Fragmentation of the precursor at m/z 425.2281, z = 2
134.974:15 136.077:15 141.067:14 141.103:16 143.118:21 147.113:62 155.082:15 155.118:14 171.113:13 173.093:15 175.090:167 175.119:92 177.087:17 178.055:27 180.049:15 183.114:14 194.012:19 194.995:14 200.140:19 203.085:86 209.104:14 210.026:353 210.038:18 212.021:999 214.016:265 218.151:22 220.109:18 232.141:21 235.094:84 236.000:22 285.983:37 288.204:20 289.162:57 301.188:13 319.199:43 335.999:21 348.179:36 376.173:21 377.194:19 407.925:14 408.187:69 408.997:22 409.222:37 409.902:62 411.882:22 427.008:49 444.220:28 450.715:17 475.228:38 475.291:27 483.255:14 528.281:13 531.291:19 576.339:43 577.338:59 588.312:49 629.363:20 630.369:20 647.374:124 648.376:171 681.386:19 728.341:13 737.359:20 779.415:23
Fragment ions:
m/z 147.113: y1
m/z 218.151: y2
m/z 319.199: y3
m/z 475.291: y5
m/z 576.339: y6
m/z 647.374: y7
m/z 203.085: b2
m/z 200.140: y2-H2O
m/z 301.188: y3-H2O
m/z 629.363: y7-H2O
m/z 175.090: a2
Match: AMATGVTAK
Probability: 90%
Alternatives: n/a
Modified residues: none
Molecular formula: C35H64N10O12S
Explained intensity: 17%
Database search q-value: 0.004

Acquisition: The sample under study is from Chlamydomonas reinhardtii. Proteins were digested with trypsin. Data acquired on Orbitrap Exploris 480.